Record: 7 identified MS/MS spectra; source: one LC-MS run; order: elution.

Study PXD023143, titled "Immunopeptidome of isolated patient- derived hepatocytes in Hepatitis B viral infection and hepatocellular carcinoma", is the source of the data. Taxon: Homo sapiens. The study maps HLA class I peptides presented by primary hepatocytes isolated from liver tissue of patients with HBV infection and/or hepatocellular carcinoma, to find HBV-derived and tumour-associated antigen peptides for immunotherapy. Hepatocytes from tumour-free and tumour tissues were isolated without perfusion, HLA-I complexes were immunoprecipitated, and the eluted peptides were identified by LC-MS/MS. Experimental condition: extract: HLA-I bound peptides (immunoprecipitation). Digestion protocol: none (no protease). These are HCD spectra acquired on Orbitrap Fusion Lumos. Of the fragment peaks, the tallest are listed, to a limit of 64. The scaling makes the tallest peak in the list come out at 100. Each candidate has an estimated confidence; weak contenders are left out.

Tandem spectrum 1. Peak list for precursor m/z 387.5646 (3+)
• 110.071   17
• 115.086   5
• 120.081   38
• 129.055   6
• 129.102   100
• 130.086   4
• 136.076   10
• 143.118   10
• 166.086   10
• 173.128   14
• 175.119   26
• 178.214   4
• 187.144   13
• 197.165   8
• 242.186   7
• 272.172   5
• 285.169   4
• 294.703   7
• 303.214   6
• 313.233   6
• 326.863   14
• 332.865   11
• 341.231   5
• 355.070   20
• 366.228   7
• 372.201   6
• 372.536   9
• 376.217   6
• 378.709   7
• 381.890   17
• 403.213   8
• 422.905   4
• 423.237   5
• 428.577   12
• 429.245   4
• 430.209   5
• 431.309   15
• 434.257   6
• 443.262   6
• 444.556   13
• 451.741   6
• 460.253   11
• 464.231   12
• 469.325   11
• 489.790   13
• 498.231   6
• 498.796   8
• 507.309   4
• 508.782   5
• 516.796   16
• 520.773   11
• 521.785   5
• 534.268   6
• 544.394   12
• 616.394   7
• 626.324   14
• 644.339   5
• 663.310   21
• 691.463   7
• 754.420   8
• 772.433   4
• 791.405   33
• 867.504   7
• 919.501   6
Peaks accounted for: {"y1 +F": 166.086, "y4 +RPD": 534.268, "y5 +E": 663.310, "y6 +K": 791.405, "y7 +K": 919.501, "y7 2+": 460.253, "y8 2+ +L": 516.796, "b2 +KL": 242.186, "y7-NH3 2+": 451.741, "b8-NH3 2+": 489.790, "precursor-NH3 3+": 381.890, "internal ERPD": 498.231, "Imm-F": 120.081}
Best hit: KLKKERPDF [0.99]
Modifications: none
From protein: Cytochrome c oxidase subunit NDUFA4 (NDUFA4, O00483)
Location: 73-81
Protein's organism: Homo sapiens

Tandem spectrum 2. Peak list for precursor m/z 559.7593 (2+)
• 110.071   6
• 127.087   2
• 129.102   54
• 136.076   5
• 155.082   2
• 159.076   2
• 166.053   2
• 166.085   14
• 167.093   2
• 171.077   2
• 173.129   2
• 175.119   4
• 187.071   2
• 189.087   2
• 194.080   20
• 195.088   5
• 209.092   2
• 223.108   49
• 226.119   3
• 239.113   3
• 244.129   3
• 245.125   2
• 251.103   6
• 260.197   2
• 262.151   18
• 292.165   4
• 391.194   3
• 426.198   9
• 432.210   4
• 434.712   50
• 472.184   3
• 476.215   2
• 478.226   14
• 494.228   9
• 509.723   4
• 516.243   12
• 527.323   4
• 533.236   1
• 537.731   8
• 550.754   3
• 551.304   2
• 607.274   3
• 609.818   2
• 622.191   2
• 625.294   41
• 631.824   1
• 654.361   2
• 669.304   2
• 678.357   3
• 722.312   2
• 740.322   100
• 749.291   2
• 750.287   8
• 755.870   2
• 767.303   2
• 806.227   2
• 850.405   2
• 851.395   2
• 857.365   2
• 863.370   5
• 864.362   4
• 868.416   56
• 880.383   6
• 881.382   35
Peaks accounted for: {"y1 +R": 175.119, "y2 +S": 262.151, "y3 +E": 391.194, "y4 +S": 478.226, "y5 +F": 625.294, "y6 +D": 740.322, "y7 +K": 868.416, "y7 2+": 434.712, "y8 2+ +Y": 516.243, "b2 +SY": 251.103, "b4 +KD": 494.228, "b7 +FSE": 857.365, "y2-NH3": 245.125, "y6-H2O": 722.312, "y7-H2O": 850.405, "y7-NH3": 851.395, "y7-NH3 2+": 426.198, "b4-H2O": 476.215, "a2": 223.108, "precursor-H2O 2+": 550.754, "internal KD": 244.129, "internal YK": 292.165, "Imm-Y": 136.076}
Best hit: SYKDFSESR [0.99]
Modifications: none
From protein: Heterogeneous nuclear ribonucleoprotein L (HNRNPL, P14866)
Location: 473-481
Protein's organism: Homo sapiens

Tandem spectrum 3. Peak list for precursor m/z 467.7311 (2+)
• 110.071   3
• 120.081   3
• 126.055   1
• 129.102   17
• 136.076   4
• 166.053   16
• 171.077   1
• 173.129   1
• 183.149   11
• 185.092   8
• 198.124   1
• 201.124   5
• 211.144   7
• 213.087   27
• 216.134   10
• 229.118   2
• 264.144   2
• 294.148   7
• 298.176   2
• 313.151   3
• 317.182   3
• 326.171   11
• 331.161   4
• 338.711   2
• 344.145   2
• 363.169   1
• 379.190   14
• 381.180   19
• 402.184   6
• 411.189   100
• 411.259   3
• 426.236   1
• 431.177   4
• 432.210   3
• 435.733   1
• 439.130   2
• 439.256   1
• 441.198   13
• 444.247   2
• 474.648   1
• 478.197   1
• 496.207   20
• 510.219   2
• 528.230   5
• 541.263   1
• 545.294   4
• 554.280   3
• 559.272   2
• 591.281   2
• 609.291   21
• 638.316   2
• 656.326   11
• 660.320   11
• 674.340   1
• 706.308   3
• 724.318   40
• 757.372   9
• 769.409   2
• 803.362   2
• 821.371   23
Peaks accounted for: {"y1 +M[+15.9949]": 166.053, "y2 +K": 294.148, "y3 +S": 381.180, "y4 +D": 496.207, "y5 +I": 609.291, "y6 +D": 724.318, "y7 +P": 821.371, "y7 2+": 411.189, "b2 +LP": 211.144, "b3 +D": 326.171, "b4 +I": 439.256, "b5 +D": 554.280, "b7 +SK": 769.409, "y3-CH4SO": 317.182, "y3-H2O": 363.169, "y4-CH4SO": 432.210, "y4-H2O": 478.197, "y5-CH4SO": 545.294, "y5-H2O": 591.281, "y6-CH4SO": 660.320, "y6-H2O": 706.308, "y7-CH4SO": 757.372, "y7-H2O": 803.362, "y7-CH4SO 2+": 379.190, "y7-H2O 2+": 402.184, "a2": 183.149, "a3": 298.176, "a4": 411.259, "precursor-CH4SO 2+": 435.733, "internal PD-CO": 185.092, "internal SK-H2O": 198.124, "internal DI-CO": 201.124, "internal PD": 213.087, "internal SK": 216.134, "internal DI": 229.118, "internal DSK-H2O": 313.151, "internal DSK": 331.161, "internal DID": 344.145, "internal DIDS": 431.177, "internal PDID": 441.198, "internal IDSK": 444.247, "internal PDIDS": 528.230, "internal PDIDSK": 656.326}
Best hit: LPDIDSKM[+15.9949] [0.99]
Modifications: oxidation on M8
From protein: Protein unc-93 homolog B1 (UNC93B1, Q9H1C4)
Location: 104-111
Protein's organism: Homo sapiens

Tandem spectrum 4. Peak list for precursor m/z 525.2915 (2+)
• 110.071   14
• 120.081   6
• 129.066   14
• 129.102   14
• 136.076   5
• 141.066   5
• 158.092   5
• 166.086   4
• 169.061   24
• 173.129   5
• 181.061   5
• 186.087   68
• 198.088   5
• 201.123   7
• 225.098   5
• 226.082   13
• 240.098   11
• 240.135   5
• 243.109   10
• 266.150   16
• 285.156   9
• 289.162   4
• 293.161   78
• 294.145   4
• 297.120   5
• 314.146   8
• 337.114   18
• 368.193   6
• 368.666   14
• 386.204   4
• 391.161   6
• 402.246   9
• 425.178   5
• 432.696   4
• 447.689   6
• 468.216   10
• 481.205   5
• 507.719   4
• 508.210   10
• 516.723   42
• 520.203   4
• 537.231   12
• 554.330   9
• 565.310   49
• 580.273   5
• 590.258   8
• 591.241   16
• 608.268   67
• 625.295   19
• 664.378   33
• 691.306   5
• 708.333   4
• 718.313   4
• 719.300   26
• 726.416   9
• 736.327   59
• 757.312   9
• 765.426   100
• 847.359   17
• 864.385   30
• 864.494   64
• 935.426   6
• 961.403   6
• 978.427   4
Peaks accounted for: {"y2 +NR": 289.162, "y3 +I": 402.246, "y4 +Y": 565.310, "y5 +V": 664.378, "y6 +T": 765.426, "y7 +V": 864.494, "b2 +GQ": 186.087, "b3 +V": 285.156, "b4 +T": 386.204, "b2-NH3": 169.061, "b4-H2O": 368.193, "a2": 158.092, "Imm-Y": 136.076}
Best hit: GQVTVYINR [0.99]
Modifications: none
From protein: Integrin alpha-9 (ITGA9, Q13797)
Location: 335-343
Protein's organism: Homo sapiens

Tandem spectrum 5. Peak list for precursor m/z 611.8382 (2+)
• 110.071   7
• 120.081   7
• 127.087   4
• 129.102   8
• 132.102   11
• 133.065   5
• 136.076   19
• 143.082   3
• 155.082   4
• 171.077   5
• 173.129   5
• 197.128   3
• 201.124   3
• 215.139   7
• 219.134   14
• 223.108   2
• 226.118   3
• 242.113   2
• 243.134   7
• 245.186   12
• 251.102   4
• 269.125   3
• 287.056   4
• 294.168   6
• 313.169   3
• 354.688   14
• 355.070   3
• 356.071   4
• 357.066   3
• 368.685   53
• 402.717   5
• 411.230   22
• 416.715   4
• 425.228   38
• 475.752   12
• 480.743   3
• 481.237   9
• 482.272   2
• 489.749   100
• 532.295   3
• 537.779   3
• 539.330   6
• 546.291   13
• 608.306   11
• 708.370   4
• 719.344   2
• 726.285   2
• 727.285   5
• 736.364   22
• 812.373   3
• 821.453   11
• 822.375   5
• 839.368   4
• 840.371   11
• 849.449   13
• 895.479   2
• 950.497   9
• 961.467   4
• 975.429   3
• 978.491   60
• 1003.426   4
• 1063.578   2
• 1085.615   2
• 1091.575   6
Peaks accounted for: {"y1 +L": 132.102, "y2 +I": 245.186, "y8": 1085.615, "b2 +HR": 294.168, "b4 +WQ": 608.306, "b5 +Q": 736.364, "b5 2+": 368.685, "b6 +I": 849.449, "b6 2+": 425.228, "b7 +E": 978.491, "b7 2+": 489.749, "b8 +I": 1091.575, "b8 2+": 546.291, "b5-NH3": 719.344, "b6-NH3 2+": 416.715, "b7-NH3": 961.467, "b7-H2O 2+": 480.743, "b7-NH3 2+": 481.237, "b8-NH3 2+": 537.779, "a5": 708.370, "a6": 821.453, "a7": 950.497, "a8": 1063.578, "internal IE-CO": 215.139, "internal IE": 243.134, "Imm-H": 110.071}
Best hit: HRWQQIEIL [0.99]
Modifications: none
From protein: Stromal interaction molecule 1 (STIM1, Q13586)
Location: 428-436
Protein's organism: Homo sapiens

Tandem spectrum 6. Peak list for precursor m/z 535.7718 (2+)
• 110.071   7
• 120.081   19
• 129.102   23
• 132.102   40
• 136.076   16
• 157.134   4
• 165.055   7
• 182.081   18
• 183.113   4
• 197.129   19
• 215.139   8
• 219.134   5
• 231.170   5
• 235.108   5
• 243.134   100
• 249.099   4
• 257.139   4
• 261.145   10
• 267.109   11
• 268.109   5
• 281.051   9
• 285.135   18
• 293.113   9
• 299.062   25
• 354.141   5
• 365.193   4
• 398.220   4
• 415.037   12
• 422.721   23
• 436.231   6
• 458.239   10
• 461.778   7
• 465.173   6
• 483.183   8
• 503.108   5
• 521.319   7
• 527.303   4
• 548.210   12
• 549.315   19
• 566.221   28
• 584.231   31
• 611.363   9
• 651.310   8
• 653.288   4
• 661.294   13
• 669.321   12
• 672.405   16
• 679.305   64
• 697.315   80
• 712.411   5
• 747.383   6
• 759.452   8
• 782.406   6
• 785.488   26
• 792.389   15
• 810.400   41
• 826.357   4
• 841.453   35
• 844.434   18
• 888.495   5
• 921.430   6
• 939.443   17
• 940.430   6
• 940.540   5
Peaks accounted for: {"y1 +L": 132.102, "y2 +E": 261.145, "b2 +EH": 267.109, "b3 +S": 354.141, "b4 +E": 483.183, "b5 +T": 584.231, "b6 +I": 697.315, "b7 +I": 810.400, "b8 +E": 939.443, "y2-H2O": 243.134, "b2-H2O": 249.099, "b4-H2O": 465.173, "b5-H2O": 566.221, "b6-H2O": 679.305, "b7-H2O": 792.389, "b8-H2O": 921.430, "a6": 669.321, "a7": 782.406, "internal TI-H2O": 197.129, "internal TI": 215.139, "Imm-H": 110.071}
Best hit: EHSETIIEL [0.99]
Modifications: none
From protein: Girdin (CCDC88A, Q3V6T2)
Location: 206-214
Protein's organism: Homo sapiens

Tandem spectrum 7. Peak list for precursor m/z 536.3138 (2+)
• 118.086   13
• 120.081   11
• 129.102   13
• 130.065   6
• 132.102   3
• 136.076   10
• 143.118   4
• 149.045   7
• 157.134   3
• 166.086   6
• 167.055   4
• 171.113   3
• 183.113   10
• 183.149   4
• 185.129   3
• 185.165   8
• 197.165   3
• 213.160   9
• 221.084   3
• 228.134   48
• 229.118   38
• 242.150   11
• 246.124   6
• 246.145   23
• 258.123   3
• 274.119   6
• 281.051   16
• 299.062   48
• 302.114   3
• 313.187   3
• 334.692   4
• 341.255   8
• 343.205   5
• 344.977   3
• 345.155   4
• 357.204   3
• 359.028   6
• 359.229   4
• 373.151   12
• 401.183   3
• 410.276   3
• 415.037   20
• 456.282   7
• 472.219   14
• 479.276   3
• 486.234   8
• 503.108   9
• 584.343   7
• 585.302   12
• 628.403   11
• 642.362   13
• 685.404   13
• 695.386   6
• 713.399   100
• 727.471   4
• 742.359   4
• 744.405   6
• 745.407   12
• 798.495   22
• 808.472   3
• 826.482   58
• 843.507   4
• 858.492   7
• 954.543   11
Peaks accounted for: {"y1 +V": 118.086, "y2 +Q": 246.145, "y3 +I": 359.229, "b3 +KIV": 341.255, "b4 +D": 456.282, "b5 +W": 642.362, "b6 +A": 713.399, "b6 2+": 357.204, "b7 +I": 826.482, "b8 +Q": 954.543, "y2-H2O": 228.134, "y2-NH3": 229.118, "b6-H2O": 695.386, "b7-H2O": 808.472, "a6": 685.404, "internal AIQ": 313.187, "internal DWA": 373.151, "internal VDW": 401.183, "internal VDWA": 472.219, "internal DWAI": 486.234}
Best hit: KIVDWAIQV [0.99]
Modifications: none
From protein: Acyl-CoA dehydrogenase family member 11 (ACAD11, Q709F0)
Location: 720-728
Protein's organism: Homo sapiens